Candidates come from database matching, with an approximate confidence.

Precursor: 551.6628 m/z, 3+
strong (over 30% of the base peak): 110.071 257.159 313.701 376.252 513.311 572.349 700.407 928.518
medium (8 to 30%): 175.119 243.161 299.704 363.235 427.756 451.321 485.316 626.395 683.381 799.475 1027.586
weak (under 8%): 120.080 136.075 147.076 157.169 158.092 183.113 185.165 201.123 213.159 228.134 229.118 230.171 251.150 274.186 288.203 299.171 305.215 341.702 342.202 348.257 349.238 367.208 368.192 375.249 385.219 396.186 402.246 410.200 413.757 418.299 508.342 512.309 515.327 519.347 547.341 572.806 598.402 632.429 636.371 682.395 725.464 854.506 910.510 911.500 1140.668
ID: [TMTpro]-AHLVEVQGLQVR
Certainty: 99%
PTMs: a TMTpro tag on the N-terminus | Elemental formula: C67[13C]7H126N20[15N]2O20 | Calculated mass: 1651.9694 Da | Mass error: -1.7 ppm | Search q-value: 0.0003 | Protein: Neurabin-1 (PPP1R9A, Q9ULJ8) | Observed mass: 1651.967 Da
Peak annotations:
H immonium	110.071
y1-17	158.092
y1	175.119
int LV-28	185.165
int VE-28	201.123
int LV	213.159
int VQ	228.134
int VE	229.118
int HL	251.150
b2^2+	257.159
y2	274.186
int QGL	299.171
intact tag	305.215
b3^2+	313.701
int LVE	342.202
a1	348.257
b4^2+	363.235
b1	376.252
y3-17	385.219
y3	402.246
b5^2+	427.756
a2	485.316
b2	513.311
y4	515.327
y5	572.349
a3	598.402
b3	626.395
y6-17	683.381
y6	700.407
b4	725.464
y7	799.475
b5	854.506
y8-18	910.510
y8-17	911.500
y8	928.518
y9	1027.586
y10	1140.668

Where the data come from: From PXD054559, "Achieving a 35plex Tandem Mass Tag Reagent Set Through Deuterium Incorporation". The analysed material came from Homo sapiens. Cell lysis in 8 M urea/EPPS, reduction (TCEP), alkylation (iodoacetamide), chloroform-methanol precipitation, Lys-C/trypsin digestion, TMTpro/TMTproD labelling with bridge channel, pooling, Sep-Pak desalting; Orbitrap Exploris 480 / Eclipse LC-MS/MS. Conditions of this sample: material: cells. Proteins were subjected to digestion with trypsin. The technique used to fragment the peptides was HCD.